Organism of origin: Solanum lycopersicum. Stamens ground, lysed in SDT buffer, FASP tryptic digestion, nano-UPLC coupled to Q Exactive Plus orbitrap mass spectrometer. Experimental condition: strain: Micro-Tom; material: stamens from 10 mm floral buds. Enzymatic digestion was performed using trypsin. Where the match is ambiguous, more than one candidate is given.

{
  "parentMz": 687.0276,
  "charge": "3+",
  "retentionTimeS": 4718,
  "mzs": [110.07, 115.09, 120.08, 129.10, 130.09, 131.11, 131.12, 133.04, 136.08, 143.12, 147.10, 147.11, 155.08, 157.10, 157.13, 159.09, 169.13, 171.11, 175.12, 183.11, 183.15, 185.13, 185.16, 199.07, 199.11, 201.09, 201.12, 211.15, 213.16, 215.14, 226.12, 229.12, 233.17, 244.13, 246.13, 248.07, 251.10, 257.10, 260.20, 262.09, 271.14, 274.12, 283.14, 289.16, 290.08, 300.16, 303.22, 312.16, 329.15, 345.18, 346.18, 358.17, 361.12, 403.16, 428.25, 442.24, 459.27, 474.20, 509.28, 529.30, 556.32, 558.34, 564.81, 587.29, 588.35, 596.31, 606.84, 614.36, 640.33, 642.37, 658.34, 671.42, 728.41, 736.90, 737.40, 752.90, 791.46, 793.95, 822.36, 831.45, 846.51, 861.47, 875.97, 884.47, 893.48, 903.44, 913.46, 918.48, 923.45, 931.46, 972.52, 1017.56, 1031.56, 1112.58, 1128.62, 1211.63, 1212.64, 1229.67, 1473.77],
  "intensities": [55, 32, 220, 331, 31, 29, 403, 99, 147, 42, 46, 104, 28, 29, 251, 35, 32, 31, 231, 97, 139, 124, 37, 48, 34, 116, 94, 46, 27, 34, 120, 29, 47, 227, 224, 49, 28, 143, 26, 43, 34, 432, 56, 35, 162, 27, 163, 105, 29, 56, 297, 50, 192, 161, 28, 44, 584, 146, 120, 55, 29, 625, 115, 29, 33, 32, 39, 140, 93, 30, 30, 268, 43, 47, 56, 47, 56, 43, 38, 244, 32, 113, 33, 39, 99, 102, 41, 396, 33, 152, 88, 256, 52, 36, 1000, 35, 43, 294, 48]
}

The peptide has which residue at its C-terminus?
That is arginine (R).

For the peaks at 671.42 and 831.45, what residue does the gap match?
A residue mass of 160.03, that of cysteine (C) with carbamidomethylation, matches the observed gap of 160.03.

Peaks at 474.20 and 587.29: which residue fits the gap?
Measured gap 113.09 versus residue mass 113.08: a match to leucine or isoleucine (L/I).

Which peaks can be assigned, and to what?
y1: 175.12
y2: 289.16
y3: 346.18
y4: 459.27
y5: 558.34
y6: 671.42
y7: 831.45
y8: 918.48
y9: 1031.56
y10: 1128.62
y10²⁺: 564.81
y11: 1229.67
y13²⁺: 736.90
y16²⁺: 893.48
b2: 274.12
b3: 403.16
b4: 474.20
b5: 587.29
b8: 931.46
y3-NH3: 329.15
y4-NH3: 442.24
y11-NH3: 1212.64
y16-H2O²⁺: 884.47
a2: 246.13
int IG-CO: 143.12
int AI-CO: 157.13
int IG: 171.11
int LS-H2O: 183.11
int PL-CO: 183.15
int AI: 185.13
int LV-CO: 185.16
int TP: 199.11
int EA: 201.09
int LS: 201.12
int PL: 211.15
int LV: 213.16
int ID: 229.12
int DK: 244.13
int SC[+57.0215]: 248.07
int C[+57.0215]E-CO: 262.09
int C[+57.0215]E: 290.08
int AID: 300.16
int DKT: 345.18
int C[+57.0215]EA: 361.12
int AIDK: 428.25
imm. C(cam): 133.04
y13²⁺ 13C: 737.40

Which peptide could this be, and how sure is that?
LC[+57.0215]EAIDKTPLSC[+57.0215]LVIGNR
Match probability: 99%

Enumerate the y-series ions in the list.
y1, y2, y3, y4, y5, y6, y7, y8, y9, y10, y11, y13 and y16.

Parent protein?
UspA domain-containing protein (LOC101261951, A0A3Q7EF29), residues 113 to 130.

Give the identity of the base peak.
It is y10 at m/z 1128.62: the last 10 residues (PLSCLVIGNR), charge 1+.

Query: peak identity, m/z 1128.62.
m/z 1128.62 = y10; the last 10 residues (PLSCLVIGNR), charge 1+.